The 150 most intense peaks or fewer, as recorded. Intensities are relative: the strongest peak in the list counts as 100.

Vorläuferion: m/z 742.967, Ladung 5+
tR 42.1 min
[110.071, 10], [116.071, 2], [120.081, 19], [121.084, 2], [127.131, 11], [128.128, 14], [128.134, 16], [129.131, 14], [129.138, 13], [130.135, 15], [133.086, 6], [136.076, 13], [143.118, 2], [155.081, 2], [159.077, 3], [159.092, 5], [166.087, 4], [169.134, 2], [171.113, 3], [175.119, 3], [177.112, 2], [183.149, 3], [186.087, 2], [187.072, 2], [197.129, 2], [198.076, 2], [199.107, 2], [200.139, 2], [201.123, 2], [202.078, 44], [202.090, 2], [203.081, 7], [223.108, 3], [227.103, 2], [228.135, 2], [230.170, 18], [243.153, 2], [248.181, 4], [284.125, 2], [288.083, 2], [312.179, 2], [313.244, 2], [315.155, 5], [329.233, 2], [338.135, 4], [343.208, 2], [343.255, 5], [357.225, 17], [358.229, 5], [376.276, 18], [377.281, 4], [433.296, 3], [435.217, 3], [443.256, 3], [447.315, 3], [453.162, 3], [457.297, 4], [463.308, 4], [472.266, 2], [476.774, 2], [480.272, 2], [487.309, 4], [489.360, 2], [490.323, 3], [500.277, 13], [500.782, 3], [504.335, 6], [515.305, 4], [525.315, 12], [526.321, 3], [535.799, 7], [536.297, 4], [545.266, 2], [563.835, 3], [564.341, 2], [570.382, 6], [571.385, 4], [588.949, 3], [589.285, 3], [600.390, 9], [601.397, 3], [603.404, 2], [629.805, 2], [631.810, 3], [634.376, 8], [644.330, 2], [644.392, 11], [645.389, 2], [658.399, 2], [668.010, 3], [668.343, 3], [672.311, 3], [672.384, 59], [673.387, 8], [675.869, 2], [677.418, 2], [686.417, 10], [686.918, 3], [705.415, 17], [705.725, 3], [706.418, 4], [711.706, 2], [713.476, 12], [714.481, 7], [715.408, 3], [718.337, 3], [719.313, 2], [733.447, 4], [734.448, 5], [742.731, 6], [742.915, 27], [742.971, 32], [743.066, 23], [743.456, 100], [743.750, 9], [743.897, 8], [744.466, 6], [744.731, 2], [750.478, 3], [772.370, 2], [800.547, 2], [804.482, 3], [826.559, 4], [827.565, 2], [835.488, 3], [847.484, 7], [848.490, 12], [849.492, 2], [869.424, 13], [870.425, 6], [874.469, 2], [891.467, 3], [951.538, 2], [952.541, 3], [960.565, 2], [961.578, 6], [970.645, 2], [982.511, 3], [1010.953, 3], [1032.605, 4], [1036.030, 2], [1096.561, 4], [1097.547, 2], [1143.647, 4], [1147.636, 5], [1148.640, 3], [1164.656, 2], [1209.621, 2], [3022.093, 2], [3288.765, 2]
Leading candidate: [+229.1629]-SIGFAVADGPEIEDDWHNFTALNLPEYHPAR
Probability: 90%
PTMs: a TMT 6/10/11-plex tag on the N-terminus
Calculated monoisotopic mass: 3709.8004 Da
Explained intensity: 27%
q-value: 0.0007
Observed mass: 3709.799 Da
Interpreted peaks: imm. H 110.071; imm. F 120.081; imm. F isotope 121.084; reporter 127.131; reporter 128.128; reporter 128.134; reporter 129.131; reporter 129.138; reporter 130.135; imm. Y 136.076; imm. W 159.092; y1 175.119; whole tag 230.170; y3 343.208; y7++ 435.217; y4 480.272; b3 487.309; b4 634.376; a5 677.418; b5 705.415; b5 isotope 706.418; precursor^5 742.971; y6 772.370; b6 804.482; y7 869.424; y7 isotope 870.425; y8 982.511; y9 1096.561

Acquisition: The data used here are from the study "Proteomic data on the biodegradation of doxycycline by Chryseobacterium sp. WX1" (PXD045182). The sample under study is from Chryseobacterium sp. P567. Conditions of this sample: strain: WX1; material: cells; time: 24 h; medium: doxycycline degradation medium. Cleaved with trypsin. The fragmentation method was HCD, and the measurements were made on Orbitrap Exploris 480.